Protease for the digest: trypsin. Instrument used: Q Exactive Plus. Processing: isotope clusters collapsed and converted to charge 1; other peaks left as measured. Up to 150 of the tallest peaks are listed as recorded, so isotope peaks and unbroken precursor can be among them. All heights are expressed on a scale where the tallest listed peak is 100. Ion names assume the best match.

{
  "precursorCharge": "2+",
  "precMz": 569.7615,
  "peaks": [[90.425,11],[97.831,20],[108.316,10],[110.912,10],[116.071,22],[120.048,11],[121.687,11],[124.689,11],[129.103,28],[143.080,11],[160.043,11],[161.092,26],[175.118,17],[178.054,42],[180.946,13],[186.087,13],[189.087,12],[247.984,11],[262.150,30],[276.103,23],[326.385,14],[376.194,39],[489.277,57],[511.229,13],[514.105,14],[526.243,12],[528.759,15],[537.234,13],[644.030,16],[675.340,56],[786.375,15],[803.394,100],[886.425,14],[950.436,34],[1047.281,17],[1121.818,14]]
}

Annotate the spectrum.
y(1) (175.118) | y(2) (262.150) | y(3) (376.194) | y(4) (489.277) | y(5) (675.340) | y(6) (803.394) | y(7) (950.436) | y(8) 2+ (526.243) | b(2) (189.087) | y(6)-NH3 (786.375) | a(2) (161.092)

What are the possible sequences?
STM[+15.9949]QE[+57.0215]LNSR, 90%

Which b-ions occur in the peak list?
b2.

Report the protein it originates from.
Keratin, type I cytoskeletal 9 (KRT9, P35527, Homo sapiens), residues 155 to 163.